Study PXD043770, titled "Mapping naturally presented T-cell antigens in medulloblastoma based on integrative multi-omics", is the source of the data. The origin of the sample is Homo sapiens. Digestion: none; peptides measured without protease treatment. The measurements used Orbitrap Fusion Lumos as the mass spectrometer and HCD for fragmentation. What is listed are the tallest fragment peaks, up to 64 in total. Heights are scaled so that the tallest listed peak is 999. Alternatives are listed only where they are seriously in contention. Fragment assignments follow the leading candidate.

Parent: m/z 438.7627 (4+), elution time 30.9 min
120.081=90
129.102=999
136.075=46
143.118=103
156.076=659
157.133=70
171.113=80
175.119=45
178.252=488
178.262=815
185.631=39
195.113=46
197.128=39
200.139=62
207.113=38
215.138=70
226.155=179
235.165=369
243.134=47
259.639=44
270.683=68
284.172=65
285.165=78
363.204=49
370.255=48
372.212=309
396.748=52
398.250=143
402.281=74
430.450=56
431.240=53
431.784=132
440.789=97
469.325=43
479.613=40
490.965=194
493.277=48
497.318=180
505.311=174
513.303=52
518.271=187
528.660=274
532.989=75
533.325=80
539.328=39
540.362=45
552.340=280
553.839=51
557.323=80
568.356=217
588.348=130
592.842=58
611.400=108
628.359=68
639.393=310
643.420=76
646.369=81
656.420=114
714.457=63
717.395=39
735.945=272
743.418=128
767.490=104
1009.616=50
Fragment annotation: 156.076 y1 +H, 284.172 y2 +K, 431.240 y3 +F, 518.271 y4 +S, 259.639 y4++, 646.369 y5 +K, 743.418 y6 +P, 372.212 y6++, 493.277 y8++ +LE, 557.323 y9++ +K, 592.842 y10++ +A, 628.359 y11++ +A, 285.165 b3 +GAR, 398.250 b4 +L, 497.318 b5 +V, 568.356 b6 +A, 639.393 b7 +A, 767.490 b8 +K, 440.789 b9++ +L, 1009.616 b10 +E, 505.311 b10++, 553.839 b11++ +P, 532.989 b15+++, 363.204 y6-H2O++, 431.784 b9-H2O++, 370.255 a4, 469.325 a5, 540.362 a6, 611.400 a7, 588.348 internal-PKSFK, 120.081 Imm-F, 533.325 b15+++ isotope
Match: GARLVAAKLEPKSFKH
Confidence: 99%
Cleavages seen: 13 of 15
Protein: Transmembrane 9 superfamily member 2 (TM9SF2, Q99805)
Location: 227-242
Taxon: Homo sapiens
Observed mass: 1751.022 Da
Order taken from the database: G1-R3